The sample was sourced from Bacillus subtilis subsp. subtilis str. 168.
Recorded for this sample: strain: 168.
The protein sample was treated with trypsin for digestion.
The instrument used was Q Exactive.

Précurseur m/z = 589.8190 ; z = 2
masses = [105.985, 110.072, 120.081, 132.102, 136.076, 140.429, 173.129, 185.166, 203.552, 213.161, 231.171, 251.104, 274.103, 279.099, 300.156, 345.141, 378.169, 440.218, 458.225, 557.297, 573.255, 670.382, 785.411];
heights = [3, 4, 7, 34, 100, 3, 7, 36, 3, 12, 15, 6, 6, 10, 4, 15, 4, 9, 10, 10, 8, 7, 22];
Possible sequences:
- LVSADAIDYVL (prob. 0.99)
Share of listed intensity explained: 84%; Bonds covered: 6 of 10; From protein: Surfactin synthase subunit 1 (srfAA, P27206); Cleavage: one end was not made by the enzyme; Residues the ladder does not order: L1-V2, S3-A6
Fragment assignments: y1 at 132.102, Imm-Y at 136.076, a2 at 185.166, b2 at 213.161, y2 at 231.171, internal DY-CO at 251.104, internal SAD at 274.103, internal DY at 279.099, internal DAI at 300.156, internal SADA at 345.141, internal DYV at 378.169, b6 at 557.297, b7 at 670.382, b8 at 785.411